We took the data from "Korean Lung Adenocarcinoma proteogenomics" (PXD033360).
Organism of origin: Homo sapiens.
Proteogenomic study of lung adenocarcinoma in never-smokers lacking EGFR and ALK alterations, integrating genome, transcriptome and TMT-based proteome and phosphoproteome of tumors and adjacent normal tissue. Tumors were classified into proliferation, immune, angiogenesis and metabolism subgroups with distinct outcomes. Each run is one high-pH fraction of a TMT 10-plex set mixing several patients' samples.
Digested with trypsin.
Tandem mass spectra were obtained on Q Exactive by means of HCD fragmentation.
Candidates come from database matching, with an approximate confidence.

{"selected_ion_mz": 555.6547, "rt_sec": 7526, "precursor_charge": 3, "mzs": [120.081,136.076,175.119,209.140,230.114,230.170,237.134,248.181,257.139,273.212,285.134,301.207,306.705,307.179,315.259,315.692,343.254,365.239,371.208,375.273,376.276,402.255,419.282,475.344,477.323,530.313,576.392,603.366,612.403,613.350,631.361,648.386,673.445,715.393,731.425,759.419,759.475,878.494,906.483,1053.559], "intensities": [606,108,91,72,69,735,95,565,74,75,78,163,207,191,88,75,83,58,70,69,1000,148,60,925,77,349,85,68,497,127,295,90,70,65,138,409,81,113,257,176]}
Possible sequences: {"[TMT6plex]-ATQTQFFHVK[TMT6plex]": "99%"}
PTMs: a TMT 6/10/11-plex tag on the N-terminus and a TMT 6/10/11-plex tag on K10
Theoretical neutral mass: 1663.9452 Da
Error: -1.7 ppm
Backbone bonds with an ion: 9 of 9
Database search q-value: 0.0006
Specificity: one end was not made by the enzyme
Order taken from the database: none
Assignments: {"120.081": "imm. F", "209.140": "int HV-CO", "230.114": "int TQ", "230.170": "cleaved tag", "237.134": "int HV", "257.139": "int FH-CO", "273.212": "a1", "285.134": "int FH", "301.207": "b1", "306.705": "y3++", "376.276": "y1", "402.255": "b2", "475.344": "y2", "530.313": "b3", "603.366": "a4", "612.403": "y3", "613.350": "b4-H2O", "631.361": "b4", "731.425": "a5", "759.419": "b5", "759.475": "y4", "878.494": "a6", "906.483": "b6", "1053.559": "b7"}